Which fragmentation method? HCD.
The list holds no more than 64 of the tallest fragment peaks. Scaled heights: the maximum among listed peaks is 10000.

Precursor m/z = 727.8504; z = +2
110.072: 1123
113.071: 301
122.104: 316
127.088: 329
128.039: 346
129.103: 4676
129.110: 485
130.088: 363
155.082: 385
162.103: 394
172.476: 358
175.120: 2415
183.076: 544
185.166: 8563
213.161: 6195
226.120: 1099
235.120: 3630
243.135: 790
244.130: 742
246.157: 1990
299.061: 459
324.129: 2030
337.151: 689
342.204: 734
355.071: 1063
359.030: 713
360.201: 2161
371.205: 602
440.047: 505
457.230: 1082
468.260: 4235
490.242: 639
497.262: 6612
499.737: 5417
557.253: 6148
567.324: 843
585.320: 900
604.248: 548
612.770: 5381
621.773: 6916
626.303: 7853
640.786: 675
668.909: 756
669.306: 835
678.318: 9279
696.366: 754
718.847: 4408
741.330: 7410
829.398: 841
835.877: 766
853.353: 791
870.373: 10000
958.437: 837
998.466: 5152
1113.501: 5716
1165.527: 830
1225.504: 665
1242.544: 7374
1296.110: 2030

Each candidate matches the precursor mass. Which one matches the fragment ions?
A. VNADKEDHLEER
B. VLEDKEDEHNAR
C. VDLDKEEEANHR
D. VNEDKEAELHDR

The answer is B, VLEDKEDEHNAR.

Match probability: 99%
Interpreted peaks:
imm(H): 110.072
y1: 175.120
a2: 185.166
b2: 213.161
int(LE): 243.135
int(DK): 244.130
y2: 246.157
b3: 342.204
y3: 360.201
b4: 457.230
y4: 497.262
y8 2+: 499.737
y9 2+: 557.253
b5-H2O: 567.324
b5: 585.320
y10-H2O 2+: 612.770
y10 2+: 621.773
y5: 626.303
b11 2+: 640.786
y11-H2O 2+: 669.306
y11 2+: 678.318
b6-H2O: 696.366
prec-H2O 2+: 718.847
y6: 741.330
b7: 829.398
y7-NH3: 853.353
y7: 870.373
b8: 958.437
y8: 998.466
y9: 1113.501
y10-NH3: 1225.504
y10: 1242.544